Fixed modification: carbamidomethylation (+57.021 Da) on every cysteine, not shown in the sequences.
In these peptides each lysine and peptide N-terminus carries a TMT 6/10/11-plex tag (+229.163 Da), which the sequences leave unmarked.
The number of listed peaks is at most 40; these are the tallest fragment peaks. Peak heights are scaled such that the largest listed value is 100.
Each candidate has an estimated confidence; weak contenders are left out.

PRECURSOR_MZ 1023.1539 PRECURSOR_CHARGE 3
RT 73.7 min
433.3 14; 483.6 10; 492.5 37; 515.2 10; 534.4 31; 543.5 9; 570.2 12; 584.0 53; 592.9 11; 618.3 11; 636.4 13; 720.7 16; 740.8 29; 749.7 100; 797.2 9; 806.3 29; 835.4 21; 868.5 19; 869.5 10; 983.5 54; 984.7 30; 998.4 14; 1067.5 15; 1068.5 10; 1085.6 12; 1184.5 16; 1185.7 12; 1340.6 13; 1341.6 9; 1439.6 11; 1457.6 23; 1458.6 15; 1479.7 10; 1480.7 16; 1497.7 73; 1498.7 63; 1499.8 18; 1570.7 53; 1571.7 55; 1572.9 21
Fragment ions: 433.3: y2, 492.5: y6 2+, 618.3: b3, 636.4: b9 2+, 749.7: y11 2+, 806.3: y12 2+, 835.4: b5, 868.5: y5-H2O, 869.5: y5-H2O isotope, 983.5: y6, 984.7: y6 isotope, 998.4: b6, 1067.5: b7-H2O, 1068.5: b7-H2O isotope, 1085.6: b7, 1184.5: b8, 1340.6: b10-H2O, 1341.6: b10-H2O isotope, 1457.6: b11, 1458.6: b11 isotope, 1479.7: y11-H2O, 1480.7: y11-NH3, 1497.7: y11, 1498.7: y11 isotope, 1570.7: b12, 1571.7: b12 isotope
Call: DLCGCYSVSSVLPGCAEPW(+15.99)NHGK [0.35]

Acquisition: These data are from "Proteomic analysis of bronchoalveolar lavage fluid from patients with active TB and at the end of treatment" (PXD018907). The sample originates from Homo sapiens. Exploratory study of the host proteome in bronchoalveolar lavage fluid supernatant from tuberculosis patients, comparing active pretreatment TB cases with clinically cured patients at the end of standard 6-month therapy (one of whom later relapsed). All ten patient samples were multiplexed in a single TMT 10-plex set and fractionated into 10 fractions before LC-MS. Experimental condition: material: bronchoalveolar lavage fluid supernatant; mixed groups: active TB pretreatment and end of treatment in one TMT set; extract: albumin and IgG depleted, C18 StageTip fractionated peptides; fraction: fraction 6. The digest was prepared with trypsin. Tandem mass spectra were obtained on Orbitrap Fusion Lumos by means of CID fragmentation. MS2 resolution: low (0.5 m/z tolerance).